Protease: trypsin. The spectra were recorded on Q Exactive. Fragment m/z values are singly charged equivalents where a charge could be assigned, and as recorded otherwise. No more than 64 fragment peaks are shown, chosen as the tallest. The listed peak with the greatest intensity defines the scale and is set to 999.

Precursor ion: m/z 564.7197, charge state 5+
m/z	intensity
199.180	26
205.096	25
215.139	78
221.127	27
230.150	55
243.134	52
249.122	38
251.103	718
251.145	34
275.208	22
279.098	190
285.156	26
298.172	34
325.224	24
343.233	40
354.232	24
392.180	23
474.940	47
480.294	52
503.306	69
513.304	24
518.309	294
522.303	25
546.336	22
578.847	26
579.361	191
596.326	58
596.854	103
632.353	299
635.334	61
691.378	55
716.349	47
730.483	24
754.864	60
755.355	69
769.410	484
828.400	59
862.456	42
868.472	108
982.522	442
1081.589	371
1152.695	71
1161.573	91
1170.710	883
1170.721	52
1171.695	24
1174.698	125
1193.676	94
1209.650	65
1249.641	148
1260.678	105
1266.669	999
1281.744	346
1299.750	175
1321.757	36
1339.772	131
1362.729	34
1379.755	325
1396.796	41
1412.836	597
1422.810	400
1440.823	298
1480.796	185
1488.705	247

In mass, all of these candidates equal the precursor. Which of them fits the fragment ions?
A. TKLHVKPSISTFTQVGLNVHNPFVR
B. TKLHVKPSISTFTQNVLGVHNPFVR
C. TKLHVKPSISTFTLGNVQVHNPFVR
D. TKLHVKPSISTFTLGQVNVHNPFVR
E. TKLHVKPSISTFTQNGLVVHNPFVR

It is D, TKLHVKPSISTFTLGQVNVHNPFVR. Totals of matched b and y ions: 16 for A, 15 for B, 17 for C, 19 for D and 15 for E.

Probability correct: 99%
Peaks accounted for: 1266.67 is y11, 769.41 is y6, 982.52 is y8, 1422.81 is b13-H2O, 1081.59 is y9, 1379.76 is y12, 632.35 is y5, 1440.82 is b13, 518.31 is y4, 579.36 is b5, 1480.80 is y13, 1249.64 is y11-NH3, 1339.77 is b12, 1174.70 is b11-H2O, 868.47 is y7, 596.85 is b11 2+, 215.14 is int(TL), 1209.65 is y10, 230.15 is b2, 480.29 is b4, 343.23 is b3, 249.12 is int(TF), 1321.76 is b12-H2O, 1362.73 is y12-NH3, 251.15 is y4-NH3 2+, 221.13 is int(TF-CO), 285.16 is int(GQV), 325.22 is b3-H2O, 354.23 is b6 2+, 546.34 is b10 2+